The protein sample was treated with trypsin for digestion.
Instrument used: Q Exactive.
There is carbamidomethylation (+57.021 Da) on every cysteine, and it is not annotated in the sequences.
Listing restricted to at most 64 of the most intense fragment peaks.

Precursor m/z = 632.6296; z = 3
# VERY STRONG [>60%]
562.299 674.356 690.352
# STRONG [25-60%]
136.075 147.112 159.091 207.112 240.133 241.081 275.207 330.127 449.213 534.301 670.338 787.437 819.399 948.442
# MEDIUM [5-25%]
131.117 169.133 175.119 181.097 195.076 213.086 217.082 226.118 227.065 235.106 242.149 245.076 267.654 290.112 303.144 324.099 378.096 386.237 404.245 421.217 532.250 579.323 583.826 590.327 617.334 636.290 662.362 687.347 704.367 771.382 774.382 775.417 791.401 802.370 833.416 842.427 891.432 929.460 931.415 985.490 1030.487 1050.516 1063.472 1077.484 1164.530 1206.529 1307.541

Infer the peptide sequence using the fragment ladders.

Precursor: m/z 632.6296; charge: 3+; neutral mass: 1894.867 Da.

Starting from water plus a proton (19.018), the y series reads from the C-terminus:
y1 147.112: +128.094 = K
y2 275.207: +128.095 = K
y3 404.245: +129.038 = E
y4 590.327: +186.082 = W
y5 704.367: +114.040 = N
y6 833.416: +129.049 = E
y8 1077.484: +244.068 = a gap (could be D + E, in either order)
y9 1206.529: +129.045 = E
Subtracting the last y ion from MH+: 689.35 = a gap, left open

Stepping through the b ions from the N-terminus, beginning from a proton (1.007):
b? 449.213: +448.206 = a gap, left open
b? 562.299: +113.086 = L/I
b? 690.352: +128.053 = Q
b? 819.399: +129.047 = E
b? 948.442: +129.043 = E
b? 1063.472: +115.030 = D

What the steps support is <448.206>LQEEDENWEKK; they leave the rest open. L = Leu or Ile.

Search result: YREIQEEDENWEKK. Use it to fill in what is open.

448.206 Da is YRE, whose residues add up to 448.207.
Its calculated mass is 1894.870 Da, and the precursor gives 1894.867.

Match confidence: very strong
Assignments: y1 = 147.112, y2 = 275.207, y3 = 404.245, y4 = 590.327, y5 = 704.367, y6 = 833.416, y8 = 1077.484, y9 = 1206.529, b3 = 449.213, b4 = 562.299, b5 = 690.352, b6 = 819.399, b7 = 948.442, b8 = 1063.472, y3-H2O = 386.237, y5-NH3 = 687.347, b2-NH3 = 303.144, b6-NH3 = 802.370, b7-NH3 = 931.415, a3 = 421.217, a4 = 534.301, a5 = 662.362, a6 = 791.401, int(ED-CO) = 217.082, int(ED-H2O) = 227.065, int(IQ) = 242.149, int(ED) = 245.076, imm Y = 136.075, imm W = 159.091